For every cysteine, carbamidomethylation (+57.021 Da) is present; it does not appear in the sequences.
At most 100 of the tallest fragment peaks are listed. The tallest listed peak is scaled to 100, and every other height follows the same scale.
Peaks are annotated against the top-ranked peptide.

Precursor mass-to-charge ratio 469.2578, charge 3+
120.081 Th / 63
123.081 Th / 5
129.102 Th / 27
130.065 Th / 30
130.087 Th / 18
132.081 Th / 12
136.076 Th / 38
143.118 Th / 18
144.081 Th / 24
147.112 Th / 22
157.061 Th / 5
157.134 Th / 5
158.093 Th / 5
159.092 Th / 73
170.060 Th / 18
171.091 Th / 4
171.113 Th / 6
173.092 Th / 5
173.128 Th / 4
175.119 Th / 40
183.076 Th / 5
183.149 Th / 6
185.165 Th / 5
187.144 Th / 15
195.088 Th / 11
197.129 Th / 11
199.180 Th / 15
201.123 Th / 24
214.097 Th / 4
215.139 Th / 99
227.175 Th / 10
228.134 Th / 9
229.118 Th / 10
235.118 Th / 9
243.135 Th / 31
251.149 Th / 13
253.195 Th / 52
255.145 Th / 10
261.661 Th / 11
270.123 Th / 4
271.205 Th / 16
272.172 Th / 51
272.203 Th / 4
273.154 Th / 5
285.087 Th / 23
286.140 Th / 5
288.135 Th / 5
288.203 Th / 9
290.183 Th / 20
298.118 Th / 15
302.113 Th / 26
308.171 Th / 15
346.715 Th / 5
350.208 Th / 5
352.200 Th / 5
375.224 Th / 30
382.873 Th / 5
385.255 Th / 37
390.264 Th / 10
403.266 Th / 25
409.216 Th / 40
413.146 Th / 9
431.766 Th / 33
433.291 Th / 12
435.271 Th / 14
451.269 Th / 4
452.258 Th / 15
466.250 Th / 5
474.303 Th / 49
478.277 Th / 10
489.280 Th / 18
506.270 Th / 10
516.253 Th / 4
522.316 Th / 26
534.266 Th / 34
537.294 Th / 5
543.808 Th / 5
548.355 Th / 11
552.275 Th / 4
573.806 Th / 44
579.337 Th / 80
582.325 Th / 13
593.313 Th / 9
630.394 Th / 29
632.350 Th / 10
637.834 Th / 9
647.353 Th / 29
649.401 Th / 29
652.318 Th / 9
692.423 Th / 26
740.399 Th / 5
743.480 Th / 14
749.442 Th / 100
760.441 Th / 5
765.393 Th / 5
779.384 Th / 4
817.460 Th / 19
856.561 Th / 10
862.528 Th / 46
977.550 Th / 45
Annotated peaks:
mz,ion
175.119,y1
272.172,y2
385.255,y3
522.316,y4
261.661,y4++
579.337,y5
692.423,y6
346.715,y6++
749.442,y7
375.224,y7++
862.528,y8
431.766,y8++
977.550,y9
489.280,y9++
582.325,y10++
243.135,b2
158.093,y1-NH3
255.145,y2-NH3
573.806,y10-NH3++
637.834,y11-H2O++
215.139,a2
143.118,internal LG-CO
171.113,internal LG
195.088,internal GH
201.123,internal DL-CO
228.134,internal GLG
229.118,internal DL
251.149,internal HL
286.140,internal DLG
302.113,internal WD
308.171,internal LGH
159.092,imm. W
Suggested sequence: LQ(+0.98)WDLGLGHLPR
Certainty: 99%
Next best: n/a
Mods: deamidation on Q2; Chemical formula: C65H100N18O17; Monoisotopic mass: 1404.7514 Da; Error: +0.1 ppm; Bonds covered: 10 of 11; Protein: RRP12-like protein (RRP12, Q5JTH9); Taxon: Homo sapiens; Measured neutral mass: 1404.752 Da; Stretches of unproven order: L1-Q2

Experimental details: Source organism: Homo sapiens. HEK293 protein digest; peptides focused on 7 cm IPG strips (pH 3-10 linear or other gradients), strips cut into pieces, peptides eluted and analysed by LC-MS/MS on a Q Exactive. Recorded for this sample: run type: fraction series; strain: HEK293; material: cells; dose: 250 µg peptide; fraction: 06. Protease: trypsin. MS/MS fragmentation: HCD.